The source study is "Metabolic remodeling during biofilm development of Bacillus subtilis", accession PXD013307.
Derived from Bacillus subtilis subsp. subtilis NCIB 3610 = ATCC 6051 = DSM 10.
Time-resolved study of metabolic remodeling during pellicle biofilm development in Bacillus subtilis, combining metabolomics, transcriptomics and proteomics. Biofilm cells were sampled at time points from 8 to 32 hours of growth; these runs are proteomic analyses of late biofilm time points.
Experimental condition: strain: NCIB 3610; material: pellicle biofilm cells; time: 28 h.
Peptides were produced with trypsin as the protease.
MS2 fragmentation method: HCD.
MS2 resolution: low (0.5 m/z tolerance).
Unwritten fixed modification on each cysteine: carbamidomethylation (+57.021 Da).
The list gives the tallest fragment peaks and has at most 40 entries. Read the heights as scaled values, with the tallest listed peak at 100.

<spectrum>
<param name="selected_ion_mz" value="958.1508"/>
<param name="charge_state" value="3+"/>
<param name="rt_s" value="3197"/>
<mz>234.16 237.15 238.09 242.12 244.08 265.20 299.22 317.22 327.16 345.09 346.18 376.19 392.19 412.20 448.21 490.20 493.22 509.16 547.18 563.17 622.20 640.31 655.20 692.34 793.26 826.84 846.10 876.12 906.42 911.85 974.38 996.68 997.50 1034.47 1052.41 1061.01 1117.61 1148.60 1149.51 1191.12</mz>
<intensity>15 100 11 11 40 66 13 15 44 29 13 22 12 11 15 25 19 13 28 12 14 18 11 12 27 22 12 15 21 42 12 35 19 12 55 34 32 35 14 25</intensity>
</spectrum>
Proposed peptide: TYLDFIQGIAVSNLGHCHEAVTEAVK [90%]
PTMs: only the fixed ones
Formula: C127H198N34O40S
Calculated monoisotopic mass: 2871.4225 Da
Protein: Acetylornithine aminotransferase (argD, P36839)
Location: 30-55
Organism: Bacillus subtilis
Observed mass: 2871.431 Da
Annotation:
* 237.15 = a2
* 265.20 = b2
* 299.22 = y3-18
* 317.22 = y3
* 493.22 = b4
* 547.18 = y5
* 622.20 = b5-18
* 640.31 = b5
* 876.12 = y16^2+
* 911.85 = y17^2+
* 996.68 = y19^2+
* 1034.47 = b9-17
* 1061.01 = y20^2+